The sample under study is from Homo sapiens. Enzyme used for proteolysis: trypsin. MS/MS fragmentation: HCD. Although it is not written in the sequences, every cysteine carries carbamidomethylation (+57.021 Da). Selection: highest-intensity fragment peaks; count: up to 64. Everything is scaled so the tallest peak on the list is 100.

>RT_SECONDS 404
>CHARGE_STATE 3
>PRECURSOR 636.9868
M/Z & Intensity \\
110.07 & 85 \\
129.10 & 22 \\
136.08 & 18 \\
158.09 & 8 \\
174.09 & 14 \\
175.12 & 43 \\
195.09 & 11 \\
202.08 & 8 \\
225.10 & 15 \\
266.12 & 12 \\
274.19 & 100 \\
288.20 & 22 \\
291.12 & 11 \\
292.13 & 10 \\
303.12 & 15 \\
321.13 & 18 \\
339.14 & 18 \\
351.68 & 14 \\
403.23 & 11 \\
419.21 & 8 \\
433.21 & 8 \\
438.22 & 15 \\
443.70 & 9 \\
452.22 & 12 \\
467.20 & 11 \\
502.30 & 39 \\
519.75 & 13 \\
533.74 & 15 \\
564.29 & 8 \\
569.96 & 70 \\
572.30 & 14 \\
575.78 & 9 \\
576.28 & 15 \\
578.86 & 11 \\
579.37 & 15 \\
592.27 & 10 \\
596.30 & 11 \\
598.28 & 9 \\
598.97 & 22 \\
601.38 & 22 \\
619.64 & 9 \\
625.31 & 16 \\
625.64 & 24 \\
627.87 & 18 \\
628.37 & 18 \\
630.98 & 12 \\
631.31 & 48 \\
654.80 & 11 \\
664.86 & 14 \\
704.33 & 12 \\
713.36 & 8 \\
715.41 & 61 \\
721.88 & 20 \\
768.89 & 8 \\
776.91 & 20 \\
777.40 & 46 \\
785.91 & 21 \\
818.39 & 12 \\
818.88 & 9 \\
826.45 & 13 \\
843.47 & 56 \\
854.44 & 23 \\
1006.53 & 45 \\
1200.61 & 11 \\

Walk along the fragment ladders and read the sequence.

The precursor is at m/z 636.9868, its charge is 3+, and its neutral mass is 1907.939 Da.

The y series is read from the C-terminus and starts from water plus a proton (19.018):
y1 175.12: +156.10 = R
y2 274.19: +99.07 = V
y3 403.23: +129.04 = E
y4 502.30: +99.07 = V
y5 601.38: +99.08 = V
y6 715.41: +114.03 = N
y7 843.47: +128.06 = Q
y8 1006.53: +163.06 = Y
y10 1200.61: +194.08 = possibly G + H
Remainder from the last y ion to MH+: 708.34 = a gap, left open

The b series goes from the N-terminus, and its starting value is a proton (1.007):
b2 202.08: +201.07 = possibly N + S
b3 339.14: +137.06 = H
b4 467.20: +128.06 = Q

Between the cleavages of b 467.20 and y 1200.61, by the precursor mass: 242.14 = possibly E + L/I, or K + N

So far the sequence reads (201.07 Da)HQ(242.14 Da)(194.08 Da)YQNVVEVR, with masses in place of the unread parts.

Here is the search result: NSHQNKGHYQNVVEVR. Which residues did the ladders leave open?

201.07 Da is NS, whose residues add up to 201.075.
242.14 Da is NK, whose residues add up to 242.138.
194.08 Da is GH, whose residues add up to 194.080.
Peptide mass: 1907.935 Da (calculated).

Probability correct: 99%
Peak assignments: {"110.07": "H immonium", "136.08": "Y immonium", "158.09": "y1-NH3", "174.09": "a2", "175.12": "y1", "195.09": "int(GH)", "202.08": "b2", "225.10": "b4-H2O 2+", "266.12": "int(HQ)", "274.19": "y2", "291.12": "b5 2+", "292.13": "int(YQ)", "321.13": "b3-H2O", "339.14": "b3", "403.23": "y3", "443.70": "b8-NH3 2+", "452.22": "b8 2+", "467.20": "b4", "502.30": "y4", "533.74": "b9 2+", "569.96": "y14 3+", "572.30": "y9 2+", "598.97": "y15 3+", "601.38": "y5", "630.98": "precursor-H2O 3+", "631.31": "precursor-NH3 3+", "654.80": "b11 2+", "664.86": "y11 2+", "704.33": "b12 2+", "713.36": "y12-NH3 2+", "715.41": "y6", "721.88": "y12 2+", "776.91": "y13-H2O 2+", "777.40": "y13-NH3 2+", "785.91": "y13 2+", "818.39": "b14 2+", "826.45": "y7-NH3", "843.47": "y7", "854.44": "y14 2+", "1006.53": "y8", "1200.61": "y10"}